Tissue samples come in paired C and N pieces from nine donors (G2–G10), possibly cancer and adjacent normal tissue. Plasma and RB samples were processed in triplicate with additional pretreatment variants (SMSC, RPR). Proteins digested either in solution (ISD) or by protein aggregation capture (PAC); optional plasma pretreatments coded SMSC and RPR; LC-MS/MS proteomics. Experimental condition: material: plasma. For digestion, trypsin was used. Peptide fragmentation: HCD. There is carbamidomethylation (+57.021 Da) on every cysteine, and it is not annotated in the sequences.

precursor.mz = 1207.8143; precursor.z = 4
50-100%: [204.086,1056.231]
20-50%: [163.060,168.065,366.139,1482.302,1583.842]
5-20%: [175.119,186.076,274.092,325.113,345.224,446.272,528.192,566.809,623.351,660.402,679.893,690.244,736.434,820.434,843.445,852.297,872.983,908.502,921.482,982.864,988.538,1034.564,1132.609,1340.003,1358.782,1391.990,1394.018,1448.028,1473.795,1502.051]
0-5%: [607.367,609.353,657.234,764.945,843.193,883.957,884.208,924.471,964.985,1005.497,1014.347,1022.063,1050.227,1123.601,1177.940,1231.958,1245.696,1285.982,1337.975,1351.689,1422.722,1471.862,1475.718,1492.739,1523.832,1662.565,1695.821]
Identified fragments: 175.119 = y1 +R, 345.224 = y3 +GL, 446.272 = y4 +T, 660.402 = y6 +TL, 820.434 = y7 +C, 921.482 = y8 +T, 1034.564 = y9 +L, 1492.739 = y14, 607.367 = b5, 1132.609 = b10, 566.809 = b10^2, 1245.696 = b11 +L, 623.351 = b11^2, 1358.782 = b12 +L, 679.893 = b12^2, 1471.862 = b13 +L, 736.434 = b13^2, 764.945 = b14^2 +G, 872.983 = b16^2 +SE, 908.502 = b17^2 +A, 1022.063 = b19^2 +NL, 1475.718 = y14-NH3, 168.065 = ox HexNAc-2H2O, 186.076 = ox HexNAc-H2O, 204.086 = ox HexNAc, 366.139 = ox HexHexNAc, 528.192 = ox Hex2HexNAc, 843.193 = Y2^4, 988.538 = Y0^3, 1056.231 = Y1^3, 1177.940 = Y3^3, 1231.958 = Y4^3, 1285.982 = Y5^3, 1482.302 = Y0^2, 1583.842 = Y1^2, 843.445 = Y2^4 isotope
Call: LSLHRPALEDLLLGSEANLTCTLTGLR with an N-glycan of about 1865 Da, composition not settled, probable
Precursor neutral mass: 4827.228 Da